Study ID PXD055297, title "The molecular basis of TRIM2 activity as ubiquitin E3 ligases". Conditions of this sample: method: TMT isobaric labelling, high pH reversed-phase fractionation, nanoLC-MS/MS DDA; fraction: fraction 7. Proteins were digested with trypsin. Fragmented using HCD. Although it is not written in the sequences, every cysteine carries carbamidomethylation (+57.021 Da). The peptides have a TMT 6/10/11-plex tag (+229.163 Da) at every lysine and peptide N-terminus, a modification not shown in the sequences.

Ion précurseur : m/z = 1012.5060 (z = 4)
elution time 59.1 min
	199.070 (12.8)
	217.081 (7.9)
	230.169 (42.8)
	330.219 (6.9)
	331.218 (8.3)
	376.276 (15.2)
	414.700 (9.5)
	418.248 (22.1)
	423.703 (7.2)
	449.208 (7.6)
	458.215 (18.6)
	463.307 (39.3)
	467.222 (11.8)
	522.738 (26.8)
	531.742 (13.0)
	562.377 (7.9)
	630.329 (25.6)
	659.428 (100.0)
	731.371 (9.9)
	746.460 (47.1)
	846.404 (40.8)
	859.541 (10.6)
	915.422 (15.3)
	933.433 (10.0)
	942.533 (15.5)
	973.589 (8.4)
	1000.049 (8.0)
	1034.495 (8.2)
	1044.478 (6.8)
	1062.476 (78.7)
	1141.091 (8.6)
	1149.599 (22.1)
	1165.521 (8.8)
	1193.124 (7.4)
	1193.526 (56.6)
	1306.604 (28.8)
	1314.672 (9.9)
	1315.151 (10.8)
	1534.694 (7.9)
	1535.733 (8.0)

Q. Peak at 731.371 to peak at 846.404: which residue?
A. Observed difference: 115.033. Matching residue: aspartate (D). Residue mass: 115.027.

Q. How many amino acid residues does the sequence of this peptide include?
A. Residue count: 31.

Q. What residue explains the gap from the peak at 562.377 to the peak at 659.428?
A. That is a gap of 97.051, so it matches proline (P) (residue mass 97.053).

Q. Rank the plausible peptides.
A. TSPDTDSEMLIDQSPSDDKGHTEENLSPVSK (near certain, 99%)

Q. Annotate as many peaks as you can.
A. y1 at 376.276; y2 at 463.307; y3 at 562.377; y4 at 659.428; y4^2 at 330.219; y5 at 746.460; y6 at 859.541; y7 at 973.589; y13^2 at 942.533; y14^2 at 1000.049; y17^2 at 1149.599; y18^2 at 1193.124; y20^2 at 1314.672; b1 at 331.218; b2 at 418.248; b4 at 630.329; b5 at 731.371; b6 at 846.404; b7 at 933.433; b8 at 1062.476; b9 at 1193.526; b10 at 1306.604; b12 at 1534.694; y17-NH3^2 at 1141.091; b7-H2O at 915.422; b8-H2O at 1044.478; a9 at 1165.521; int(DT-H2O) at 199.070; int(DT) at 217.081; intact tag at 230.169

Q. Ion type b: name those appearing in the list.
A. b1, b2, b4, b5, b6, b7, b8, b9, b10 and b12.